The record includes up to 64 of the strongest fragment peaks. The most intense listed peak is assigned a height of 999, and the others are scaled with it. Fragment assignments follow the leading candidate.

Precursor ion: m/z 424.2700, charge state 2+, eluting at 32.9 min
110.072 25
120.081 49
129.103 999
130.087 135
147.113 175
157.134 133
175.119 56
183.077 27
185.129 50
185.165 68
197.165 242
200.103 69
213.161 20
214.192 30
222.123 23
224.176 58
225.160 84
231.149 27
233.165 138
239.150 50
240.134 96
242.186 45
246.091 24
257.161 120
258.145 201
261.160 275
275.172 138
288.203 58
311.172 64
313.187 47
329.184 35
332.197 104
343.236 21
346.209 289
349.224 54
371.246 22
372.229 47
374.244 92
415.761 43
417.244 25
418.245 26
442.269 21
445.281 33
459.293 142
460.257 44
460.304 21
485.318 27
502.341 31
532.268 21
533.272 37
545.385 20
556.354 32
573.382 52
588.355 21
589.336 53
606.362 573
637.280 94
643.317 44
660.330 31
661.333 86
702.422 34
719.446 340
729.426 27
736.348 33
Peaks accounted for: {"y1 +K": 147.113, "y2 +Q": 275.172, "y3 +A": 346.209, "y4 +L": 459.293, "y5 +F": 606.362, "y6 +I": 719.446, "b2 +KI": 242.186, "b4 +FL": 502.341, "b5 +A": 573.382, "y1-H2O": 129.103, "y1-NH3": 130.087, "y2-H2O": 257.161, "y2-NH3": 258.145, "y3-NH3": 329.184, "y4-NH3": 442.269, "y5-NH3": 589.336, "y6-NH3": 702.422, "b2-H2O": 224.176, "b2-NH3": 225.160, "b3-H2O": 371.246, "b3-NH3": 372.229, "b5-NH3": 556.354, "a2": 214.192, "a5": 545.385, "precursor-NH3^2+": 415.761, "internal LA-CO": 157.134, "internal LA": 185.129, "internal AQ": 200.103, "internal IF-CO": 233.165, "internal IF": 261.160, "internal LAQ": 313.187, "internal FLA": 332.197, "internal IFL": 374.244, "internal IFLA": 445.281, "internal FLAQ": 460.257, "imm. F": 120.081}
Suggested sequence: KIFLAQK [fairly high, 90%]
PTMs: none
Monoisotopic mass: 846.5327 Da
Share of listed intensity explained: 78%
Bonds covered: 6 of 6
Source protein: AP-3 complex subunit beta-1 (AP3B1, O00203)
Protein positions: 596-602
Protein's organism: Homo sapiens
Neutral mass: 846.525 Da
Order not fixed by the main ion series: none

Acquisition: Material from Homo sapiens was analysed. Protease: trypsin. Spectra were acquired by HCD fragmentation.